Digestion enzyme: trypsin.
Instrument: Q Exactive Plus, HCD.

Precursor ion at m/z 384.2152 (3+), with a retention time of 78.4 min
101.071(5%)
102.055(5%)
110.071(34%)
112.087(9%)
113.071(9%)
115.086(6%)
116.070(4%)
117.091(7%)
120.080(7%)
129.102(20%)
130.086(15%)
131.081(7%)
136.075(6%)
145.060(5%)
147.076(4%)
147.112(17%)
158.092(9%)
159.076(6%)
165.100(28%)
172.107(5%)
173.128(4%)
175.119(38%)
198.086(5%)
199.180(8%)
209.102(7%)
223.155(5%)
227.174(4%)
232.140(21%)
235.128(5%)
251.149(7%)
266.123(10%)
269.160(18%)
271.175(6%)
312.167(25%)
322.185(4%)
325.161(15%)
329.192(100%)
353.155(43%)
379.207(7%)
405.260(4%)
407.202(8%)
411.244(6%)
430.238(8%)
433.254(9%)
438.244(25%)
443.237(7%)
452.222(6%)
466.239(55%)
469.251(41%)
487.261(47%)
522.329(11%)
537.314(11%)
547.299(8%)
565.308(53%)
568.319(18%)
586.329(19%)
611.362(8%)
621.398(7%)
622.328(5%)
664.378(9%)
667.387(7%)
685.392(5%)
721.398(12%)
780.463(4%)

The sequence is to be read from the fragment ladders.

The precursor m/z of 384.2152 at charge 3+ translates to a neutral mass of 1149.624 Da.

y series, read from the C-terminus, starting from water plus a proton (19.018):
y1 175.119: +156.101 = R
y2 232.140: +57.021 = G
y3 329.192: +97.052 = P
y4 430.238: +101.046 = T
y5 487.261: +57.023 = G
y6 586.329: +99.068 = V
y7 685.392: +99.063 = V
Difference between MH+ and the last y ion: 465.24 = a gap (residues unknown)

b fragments, read from the N-terminus, starting with one proton (1.007):
b2 145.060: +144.053 = a gap (could be G + S, in either order)
b4 353.155: +208.095 = a gap (could be A + H, in either order)
b5 466.239: +113.084 = L/I
b6 565.308: +99.069 = V
b7 664.378: +99.070 = V
b8 721.398: +57.020 = G

What the steps support is [144.053 Da][208.095 Da]LVVGTPGR; they leave the rest open. I and L are not distinguished.

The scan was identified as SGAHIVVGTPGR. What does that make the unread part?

The gap of 144.053 is SG, calculated 144.053.
The gap of 208.095 is AH, calculated 208.096.
Peptide mass: 1149.625 Da (calculated).

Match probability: 99%
Annotation:
- 110.07: Imm-H
- 112.09: Imm-R-NH3
- 131.08: GT-CO internal
- 145.06: b2
- 158.09: y1-NH3
- 159.08: GT internal
- 165.10: y3 2+
- 175.12: y1
- 198.09: b3-H2O
- 209.10: AH internal
- 223.16: HI-CO internal
- 232.14: y2
- 235.13: y5-H2O 2+
- 251.15: HI internal
- 266.12: GAH internal
- 312.17: y3-NH3
- 322.19: AHI internal
- 325.16: a4
- 329.19: y3
- 353.16: b4
- 379.21: GAHI internal
- 430.24: y4
- 438.24: a5
- 466.24: b5
- 469.25: y5-H2O
- 487.26: y5
- 537.31: a6
- 547.30: b6-H2O
- 565.31: b6
- 568.32: y6-H2O
- 586.33: y6
- 664.38: b7
- 667.39: y7-H2O
- 685.39: y7
- 721.40: b8
- 780.46: y8-H2O